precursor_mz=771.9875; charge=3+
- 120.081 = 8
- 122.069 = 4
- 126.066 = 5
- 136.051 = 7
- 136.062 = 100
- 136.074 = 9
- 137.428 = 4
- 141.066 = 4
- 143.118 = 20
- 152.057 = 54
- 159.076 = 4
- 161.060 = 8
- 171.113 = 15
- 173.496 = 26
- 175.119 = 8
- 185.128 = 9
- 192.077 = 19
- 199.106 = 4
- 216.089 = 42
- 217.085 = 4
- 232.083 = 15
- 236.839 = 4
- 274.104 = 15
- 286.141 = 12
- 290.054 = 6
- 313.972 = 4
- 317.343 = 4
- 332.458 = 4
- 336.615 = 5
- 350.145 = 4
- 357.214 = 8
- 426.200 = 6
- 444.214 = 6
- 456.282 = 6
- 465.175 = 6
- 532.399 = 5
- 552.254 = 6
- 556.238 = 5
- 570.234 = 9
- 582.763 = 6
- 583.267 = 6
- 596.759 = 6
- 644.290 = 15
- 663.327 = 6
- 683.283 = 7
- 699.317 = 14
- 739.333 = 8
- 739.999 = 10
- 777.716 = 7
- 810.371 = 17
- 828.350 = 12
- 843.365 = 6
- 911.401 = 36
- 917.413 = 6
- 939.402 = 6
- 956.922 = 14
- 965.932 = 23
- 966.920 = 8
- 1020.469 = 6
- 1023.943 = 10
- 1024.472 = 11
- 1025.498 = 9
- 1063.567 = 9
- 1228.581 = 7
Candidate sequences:
#1 VADPDHDHTGFLT[Phospho]EY[Phospho]VATR[Label:13C(6)15N(4)]: high
Molecular formula: C88[13C]6H140N22[15N]4O38P2
Error: +1.2 ppm
Backbone bonds with an ion: 8 of 18
Protein match: Mitogen-activated protein kinase 1 (MAPK1, P28482)
Position in protein: 173-191
Protein's organism: Homo sapiens
Precursor neutral mass: 2312.941 Da
Matched peaks: 120.08 (immonium F), 136.07 (immonium Y), 143.12 (a2), 171.11 (b2), 185.13 (y1), 286.14 (b3), 350.15 (int. PDH), 357.21 (y3), 456.28 (y4), 465.18 (int. DPDH), 596.76 (b11^2+), 644.29 (b12-H2O^2+), 699.32 (y5), 739.33 (prec-H3PO4^3+), 828.35 (y6), 911.40 (y7-H3PO4), 917.41 (y15-H3PO4^2+), 1024.47 (y8-H3PO4), 1228.58 (y10-H3PO4)

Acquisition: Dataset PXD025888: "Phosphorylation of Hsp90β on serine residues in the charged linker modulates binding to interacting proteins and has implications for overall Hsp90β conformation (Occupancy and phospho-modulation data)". Taxon: Homo sapiens. The instrument used was Orbitrap Fusion.